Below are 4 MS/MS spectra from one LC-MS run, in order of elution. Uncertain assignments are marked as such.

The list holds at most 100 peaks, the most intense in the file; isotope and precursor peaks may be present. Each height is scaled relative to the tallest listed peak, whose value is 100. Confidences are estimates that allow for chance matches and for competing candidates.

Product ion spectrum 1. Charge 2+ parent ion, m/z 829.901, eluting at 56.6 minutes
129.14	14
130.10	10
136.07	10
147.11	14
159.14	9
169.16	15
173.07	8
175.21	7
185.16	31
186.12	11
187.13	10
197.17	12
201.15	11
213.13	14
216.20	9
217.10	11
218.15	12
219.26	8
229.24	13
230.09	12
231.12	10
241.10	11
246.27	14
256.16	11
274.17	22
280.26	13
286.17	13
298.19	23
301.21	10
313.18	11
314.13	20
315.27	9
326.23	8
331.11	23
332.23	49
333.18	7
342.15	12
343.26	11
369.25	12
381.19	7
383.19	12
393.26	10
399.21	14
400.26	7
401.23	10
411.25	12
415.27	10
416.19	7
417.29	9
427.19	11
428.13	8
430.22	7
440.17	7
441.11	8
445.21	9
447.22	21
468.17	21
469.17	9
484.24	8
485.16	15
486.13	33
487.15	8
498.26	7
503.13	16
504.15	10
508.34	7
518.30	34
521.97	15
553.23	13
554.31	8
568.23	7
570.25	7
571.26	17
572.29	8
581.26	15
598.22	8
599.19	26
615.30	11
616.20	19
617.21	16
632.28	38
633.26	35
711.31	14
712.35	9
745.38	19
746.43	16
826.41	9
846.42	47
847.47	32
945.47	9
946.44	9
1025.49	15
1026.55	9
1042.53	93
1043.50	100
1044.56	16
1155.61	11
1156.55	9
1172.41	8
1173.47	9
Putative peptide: GDTNDLPVTIN[+0.9840]ADNAK
Assignment confidence: low
Other contenders: GDTN[+0.9840]DLPVTINADNAK - very low; GDTNDLPVTINADNAK at M+1 - very low
Fragment matches (first sequence): 129.14 y1-H2O | 147.11 y1 | 173.07 b2 | 201.15 y2-NH3 | 218.15 y2 | 256.16 b3-H2O | 274.17 b3 | 332.23 y3 | 430.22 y4-NH3 | 447.22 y4 | 485.16 b5-H2O | 486.13 b5-NH3 | 487.15 b5-NH3 isotope | 503.13 b5 | 518.30 y5 | 598.22 b6-H2O | 599.19 b6-NH3 | 615.30 y6-H2O | 616.20 b6 | 746.43 y7 | 847.47 y8 | 1043.50 y10 | 1044.56 y10 isotope

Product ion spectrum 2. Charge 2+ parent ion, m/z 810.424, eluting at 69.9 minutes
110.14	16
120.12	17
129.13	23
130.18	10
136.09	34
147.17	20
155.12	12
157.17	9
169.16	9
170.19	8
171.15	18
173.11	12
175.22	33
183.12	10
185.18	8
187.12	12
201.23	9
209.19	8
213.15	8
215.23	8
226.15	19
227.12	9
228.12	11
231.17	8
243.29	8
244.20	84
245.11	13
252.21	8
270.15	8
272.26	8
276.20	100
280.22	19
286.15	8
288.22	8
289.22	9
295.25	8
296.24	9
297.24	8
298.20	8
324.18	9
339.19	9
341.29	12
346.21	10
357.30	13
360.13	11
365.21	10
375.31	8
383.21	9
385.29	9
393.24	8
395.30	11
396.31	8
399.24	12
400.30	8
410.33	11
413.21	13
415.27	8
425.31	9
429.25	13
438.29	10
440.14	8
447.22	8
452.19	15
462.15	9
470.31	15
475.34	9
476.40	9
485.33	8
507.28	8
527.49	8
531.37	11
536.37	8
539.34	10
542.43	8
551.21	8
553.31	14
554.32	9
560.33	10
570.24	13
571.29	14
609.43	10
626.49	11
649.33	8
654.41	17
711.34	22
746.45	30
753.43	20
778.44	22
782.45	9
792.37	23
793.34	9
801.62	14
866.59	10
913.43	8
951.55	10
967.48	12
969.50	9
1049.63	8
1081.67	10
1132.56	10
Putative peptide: [+26.0157]-KGEETPTLSYMLPK
Assignment confidence: moderate
Other contenders: none close
Fragment matches: 129.13 y1-H2O | 136.09 imm Y | 147.17 y1 | 155.12 b1 | 226.15 y2-H2O | 244.20 y2 | 324.18 b3-NH3 | 339.19 y3-H2O | 341.29 b3 | 357.30 y3 | 452.19 b4-H2O | 470.31 b4 | 553.31 b5-H2O | 571.29 b5 | 801.62 parent-H2O(2+) | 951.55 b9-H2O | 969.50 b9 | 1049.63 y9 | 1132.56 b10

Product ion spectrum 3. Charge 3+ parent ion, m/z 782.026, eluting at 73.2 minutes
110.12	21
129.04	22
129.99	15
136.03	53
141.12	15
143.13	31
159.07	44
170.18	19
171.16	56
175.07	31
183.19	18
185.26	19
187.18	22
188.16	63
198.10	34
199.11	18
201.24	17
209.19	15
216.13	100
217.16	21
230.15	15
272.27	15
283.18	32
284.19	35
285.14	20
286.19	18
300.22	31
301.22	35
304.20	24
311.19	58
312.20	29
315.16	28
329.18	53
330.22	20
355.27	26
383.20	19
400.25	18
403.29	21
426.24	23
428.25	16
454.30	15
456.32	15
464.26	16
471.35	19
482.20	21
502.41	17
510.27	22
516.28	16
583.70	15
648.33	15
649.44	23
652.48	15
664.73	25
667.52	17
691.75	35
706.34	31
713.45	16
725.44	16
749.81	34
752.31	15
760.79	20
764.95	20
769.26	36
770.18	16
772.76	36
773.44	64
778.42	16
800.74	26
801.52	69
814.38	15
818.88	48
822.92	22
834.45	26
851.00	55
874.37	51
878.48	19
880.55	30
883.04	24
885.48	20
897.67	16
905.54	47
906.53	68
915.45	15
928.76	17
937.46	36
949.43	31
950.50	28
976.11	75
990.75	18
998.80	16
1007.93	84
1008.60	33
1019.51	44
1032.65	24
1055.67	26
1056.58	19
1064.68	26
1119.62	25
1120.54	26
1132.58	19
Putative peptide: LGDNANDVYSYLNAQSYSH[+57.0215]R
Assignment confidence: moderate
Other contenders: none close
Fragment matches: 136.03 imm Y | 143.13 a2 | 171.16 b2 | 175.07 y1 | 185.26 y2(2+) | 383.20 b4-NH3 | 400.25 b4 | 456.32 y3 | 471.35 b5 | 516.28 y12(3+) or b10-H2O(2+) | 648.33 y10(2+) | 691.75 y11(2+) | 706.34 y5 | 773.44 y12(2+) | 822.92 y13(2+) | 834.45 y6 | 880.55 y14(2+) | 905.54 y7 | 937.46 y15(2+) | 1019.51 y8 | 1132.58 y9

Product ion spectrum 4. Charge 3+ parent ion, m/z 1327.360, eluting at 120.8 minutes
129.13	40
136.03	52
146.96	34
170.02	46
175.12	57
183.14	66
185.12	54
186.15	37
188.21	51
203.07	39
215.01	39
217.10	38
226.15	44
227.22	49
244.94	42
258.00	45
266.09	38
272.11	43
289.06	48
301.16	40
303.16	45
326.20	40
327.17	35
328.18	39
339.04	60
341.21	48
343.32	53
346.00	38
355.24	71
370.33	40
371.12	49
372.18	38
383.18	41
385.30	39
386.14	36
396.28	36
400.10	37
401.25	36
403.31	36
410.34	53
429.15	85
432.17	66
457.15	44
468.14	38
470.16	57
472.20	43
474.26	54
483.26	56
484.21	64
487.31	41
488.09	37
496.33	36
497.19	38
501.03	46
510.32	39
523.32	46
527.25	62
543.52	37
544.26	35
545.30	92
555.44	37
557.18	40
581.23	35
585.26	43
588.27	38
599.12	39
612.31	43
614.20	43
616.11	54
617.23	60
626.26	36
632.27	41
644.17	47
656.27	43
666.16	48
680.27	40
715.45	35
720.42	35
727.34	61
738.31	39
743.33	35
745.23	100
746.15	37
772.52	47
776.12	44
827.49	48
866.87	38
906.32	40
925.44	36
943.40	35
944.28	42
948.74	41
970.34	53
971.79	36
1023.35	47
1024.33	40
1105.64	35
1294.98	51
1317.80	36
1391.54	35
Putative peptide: LMTQAAEIGAVIM[+15.9949]PPVPAFYHLPQTLDDVINQTVNR at M+1
Assignment confidence: very low
Other contenders: none close
Fragment matches: 136.03 imm Y | 175.12 y1 | 217.10 a2 | 289.06 y2 | 346.00 b3 | 474.26 b4 | 545.30 b5 | 617.23 y5 | 745.23 b7 | 746.15 b7 isotope | 943.40 y8 | 1317.80 y23(2+) | 1391.54 y24(2+)

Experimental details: Species: Salmonella phage SPN3US. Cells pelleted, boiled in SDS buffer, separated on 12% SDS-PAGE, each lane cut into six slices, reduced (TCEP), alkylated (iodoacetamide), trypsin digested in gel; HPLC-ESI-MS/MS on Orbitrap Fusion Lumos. Recorded for this sample: material: cells; medium: M9CA medium with glucose. The peptides result from digestion with trypsin. The peptides were measured on Orbitrap Fusion Lumos. MS2 resolution: low (0.5 m/z tolerance).